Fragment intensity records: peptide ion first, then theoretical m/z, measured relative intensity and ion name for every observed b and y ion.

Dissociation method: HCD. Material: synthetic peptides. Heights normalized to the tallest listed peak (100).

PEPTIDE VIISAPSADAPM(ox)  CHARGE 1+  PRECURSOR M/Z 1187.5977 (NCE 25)
• 704.292 → 100 (y7)
• 925.499 → 35 (b10)
• 263.106 → 33 (y2)
• 775.329 → 16 (y8)
• 854.462 → 13 (b9)
• 484.313 → 11 (b5)
• 862.361 → 10 (y9)
• 334.143 → 7 (y3)
• 975.445 → 6 (y10)
• 739.435 → 5 (b8)
• 668.398 → 2 (b7)
• 520.207 → 2 (y5)
• 213.160 → 2 (b2)
• 326.244 → 2 (b3)
• 581.366 → 2 (b6)
• 413.276 → 2 (b4)
• 449.170 → 2 (y4)
• 1022.552 → 1 (b11)
• 166.053 → 1 (y1)
• 607.239 → 1 (y6)

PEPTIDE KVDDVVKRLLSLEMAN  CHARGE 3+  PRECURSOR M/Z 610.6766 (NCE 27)
• 849.485 → 100 (b15(2+))
• 813.966 → 72 (b14(2+))
• 133.061 → 62 (y1)
• 748.446 → 58 (b13(2+))
• 204.098 → 22 (y2)
• 683.924 → 8 (b12(2+))
• 335.138 → 6 (y3)
• 784.456 → 5 (b7)
• 583.866 → 5 (b10(2+))
• 851.464 → 4 (y15(2+))
• 801.930 → 3 (y14(2+))
• 458.225 → 3 (b4)
• 627.382 → 3 (b11(2+))
• 343.198 → 2 (b3)
• 656.361 → 2 (b6)
• 686.903 → 1 (y12(2+))
• 464.181 → 1 (y4)
• 527.324 → 1 (b9(2+))
• 228.171 → 1 (b2)

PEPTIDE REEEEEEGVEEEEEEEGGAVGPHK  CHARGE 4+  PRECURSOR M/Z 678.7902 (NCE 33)
• 988.385 → 100 (b8)
• 438.246 → 94 (y4)
• 673.273 → 89 (b11(2+))
• 673.279 → 89 (b5)
• 802.316 → 86 (b13(2+))
• 802.321 → 86 (b6)
• 722.394 → 71 (y8)
• 544.231 → 59 (b9(2+))
• 544.236 → 59 (b4)
• 851.437 → 39 (y9)
• 813.350 → 38 (y15(2+))
• 980.480 → 30 (y10)
• 931.358 → 30 (b15(2+))
• 931.364 → 30 (b7)
• 537.314 → 28 (y5)
• 415.194 → 27 (b3)
• 381.224 → 24 (y3)
• 748.829 → 22 (y14(2+))
• 665.373 → 20 (y7)
• 1109.522 → 20 (y11)
• 1087.454 → 19 (b9)
• 684.307 → 17 (y13(2+))
• 619.786 → 17 (y12(2+))
• 286.151 → 16 (b2)
• 891.395 → 13 (y17(2+))
• 147.113 → 13 (y1)
• 1238.565 → 13 (y12)
• 284.172 → 13 (y2)
• 555.265 → 11 (y11(2+))
• 608.352 → 11 (y6)
• 361.701 → 10 (y8(2+))
• 494.696 → 9 (b8(2+))
• 466.186 → 9 (b7(2+))
• 1367.607 → 7 (y13)
• 426.222 → 7 (y9(2+))
• 401.664 → 7 (b6(2+))
• 490.743 → 6 (y10(2+))
• 1216.496 → 5 (b10)
• 862.884 → 4 (y16(2+))
• 337.143 → 4 (b5(2+))
• 955.916 → 3 (y18(2+))
• 333.190 → 3 (y7(2+))
• 1496.650 → 3 (y14)
• 269.161 → 2 (y5(2+))
• 1345.539 → 2 (b11)
• 304.679 → 1 (y6(2+))
• 608.752 → 1 (b10(2+))
• 1625.693 → 1 (y15)
• 219.627 → 1 (y4(2+))
• 272.622 → 1 (b4(2+))

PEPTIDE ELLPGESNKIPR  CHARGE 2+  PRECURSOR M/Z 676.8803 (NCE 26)
• 499.275 → 100 (y9(2+))
• 997.543 → 64 (y9)
• 243.134 → 29 (b2)
• 555.817 → 23 (y10(2+))
• 272.172 → 6 (y2)
• 356.218 → 6 (b3)
• 900.490 → 4 (y8)
• 714.426 → 4 (y6)
• 1110.627 → 4 (y10)
• 1081.589 → 3 (b10)
• 612.359 → 3 (y11(2+))
• 385.256 → 2 (y3)
• 175.119 → 1 (y1)
• 843.468 → 1 (y7)

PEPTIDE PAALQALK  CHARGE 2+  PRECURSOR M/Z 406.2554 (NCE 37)
• 169.097 → 100 (b2)
• 240.134 → 98 (b3)
• 147.113 → 88 (y1)
• 331.234 → 67 (y3)
• 714.451 → 55 (y7)
• 260.197 → 50 (y2)
• 643.414 → 39 (y6)
• 353.218 → 35 (b4)
• 572.377 → 28 (y5)
• 481.277 → 24 (b5)
• 459.293 → 23 (y4)
• 552.314 → 13 (b6)
• 230.150 → 2 (y4(2+))

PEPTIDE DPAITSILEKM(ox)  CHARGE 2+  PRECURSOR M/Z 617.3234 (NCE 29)
• 284.124 → 100 (b3)
• 837.439 → 94 (y7)
• 397.208 → 34 (b4)
• 736.391 → 28 (y6)
• 950.523 → 24 (y8)
• 213.087 → 21 (b2)
• 294.148 → 19 (y2)
• 536.275 → 17 (y4)
• 498.256 → 15 (b5)
• 166.053 → 15 (y1)
• 423.191 → 13 (y3)
• 559.810 → 12 (y10(2+))
• 649.359 → 10 (y5)
• 1021.560 → 10 (y9)
• 811.456 → 7 (b8)
• 940.499 → 5 (b9)
• 698.372 → 4 (b7)
• 585.288 → 4 (b6)
• 511.284 → 2 (y9(2+))
• 419.223 → 2 (y7(2+))
• 475.765 → 2 (y8(2+))
• 1068.594 → 1 (b10)

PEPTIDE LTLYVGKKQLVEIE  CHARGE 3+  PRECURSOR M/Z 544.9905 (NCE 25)
• 709.916 → 100 (y12(2+))
• 148.060 → 92 (y1)
• 215.139 → 60 (b2)
• 760.440 → 55 (y13(2+))
• 686.914 → 44 (b12(2+))
• 261.145 → 28 (y2)
• 653.374 → 27 (y11(2+))
• 743.456 → 20 (b13(2+))
• 571.843 → 10 (y10(2+))
• 622.392 → 9 (b11(2+))
• 491.286 → 8 (b4)
• 590.355 → 6 (b5)
• 328.223 → 5 (b3)
• 390.187 → 4 (y3)
• 522.308 → 4 (y9(2+))
• 572.858 → 4 (b10(2+))
• 1043.609 → 2 (y9)
• 489.255 → 1 (y4)
• 1142.678 → 1 (y10)
• 516.316 → 1 (b9(2+))
• 647.376 → 1 (b6)
• 858.493 → 1 (y7)
• 1031.625 → 1 (b9)
• 602.340 → 1 (y5)
• 1144.709 → 1 (b10)
• 1372.820 → 1 (b12)
• 775.471 → 1 (b7)
• 493.798 → 1 (y8(2+))
• 1243.777 → 1 (b11)

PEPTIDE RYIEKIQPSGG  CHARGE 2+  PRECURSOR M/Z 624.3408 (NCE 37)
• 317.146 → 100 (y4)
• 931.536 → 79 (b7)
• 562.298 → 72 (b4)
• 690.393 → 52 (b5)
• 220.093 → 34 (y3)
• 803.477 → 32 (b6)
• 433.256 → 14 (b3)
• 402.242 → 7 (b6(2+))
• 466.272 → 6 (b7(2+))
• 320.172 → 5 (b2)
• 514.798 → 4 (b8(2+))
• 558.314 → 4 (b9(2+))
• 133.061 → 3 (y2)
• 445.204 → 3 (y5)
• 686.383 → 2 (y7)
• 586.825 → 1 (b10(2+))
• 345.700 → 1 (b5(2+))
• 1028.589 → 1 (b8)

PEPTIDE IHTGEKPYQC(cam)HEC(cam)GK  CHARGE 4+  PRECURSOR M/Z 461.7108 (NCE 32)
• 589.740 → 100 (y9(2+))
• 251.150 → 83 (b2)
• 531.898 → 46 (y13(3+))
• 393.495 → 43 (y9(3+))
• 364.165 → 32 (y3)
• 541.213 → 30 (y8(2+))
• 493.208 → 28 (y4)
• 790.297 → 27 (y6)
• 630.266 → 23 (y5)
• 577.584 → 19 (y14(3+))
• 204.134 → 16 (y2)
• 746.819 → 14 (y12(2+))
• 1178.472 → 14 (y9)
• 1081.419 → 13 (y8)
• 918.356 → 13 (y7)
• 498.215 → 12 (y12(3+))
• 653.787 → 12 (y10(2+))
• 538.262 → 11 (b5)
• 147.113 → 11 (y1)
• 797.343 → 10 (y13(2+))
• 352.198 → 9 (b3)
• 459.681 → 8 (y7(2+))
• 315.637 → 6 (y5(2+))
• 395.652 → 5 (y6(2+))
• 566.577 → 5 (b14(3+))
• 676.314 → 5 (b11(2+))
• 409.219 → 4 (b4)
• 718.308 → 3 (y11(2+))

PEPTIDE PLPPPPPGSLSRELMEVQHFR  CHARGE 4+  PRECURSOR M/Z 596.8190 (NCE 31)
• 660.676 → 100 (y17(3+))
• 628.325 → 84 (y16(3+))
• 693.026 → 58 (y18(3+))
• 893.457 → 42 (y15(2+))
• 211.144 → 36 (b2)
• 990.510 → 33 (y17(2+))
• 725.377 → 31 (y19(3+))
• 941.983 → 28 (y16(2+))
• 595.974 → 25 (y15(3+))
• 587.305 → 22 (y4)
• 459.246 → 18 (y3)
• 175.119 → 12 (y1)
• 844.930 → 9 (y14(2+))
• 343.690 → 8 (y5(2+))
• 405.250 → 7 (b4)
• 322.187 → 7 (y2)
• 1039.036 → 6 (y18(2+))
• 686.373 → 6 (y5)
• 815.416 → 3 (y6)
• 308.197 → 3 (b3)
• 737.386 → 2 (b20(3+))
• 688.363 → 2 (b19(3+))

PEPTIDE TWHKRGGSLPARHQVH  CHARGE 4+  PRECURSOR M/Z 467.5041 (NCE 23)
• 527.294 → 100 (y14(3+))
• 571.313 → 50 (b15(3+))
• 156.077 → 25 (y1)
• 481.608 → 19 (y13(3+))
• 538.290 → 16 (b14(3+))
• 288.134 → 11 (b2)
• 589.320 → 8 (y15(3+))
• 438.909 → 7 (y12(3+))
• 449.918 → 3 (b12(3+))
• 425.193 → 3 (b3)
• 512.278 → 3 (b9(2+))
• 495.604 → 2 (b13(3+))
• 806.932 → 2 (b14(2+))
• 579.810 → 2 (y11(2+))
• 355.198 → 2 (b5(2+))
• 255.145 → 2 (y2)
• 742.903 → 1 (b13(2+))
• 422.730 → 1 (y7(2+))
• 553.288 → 1 (b4)
• 383.204 → 1 (y3)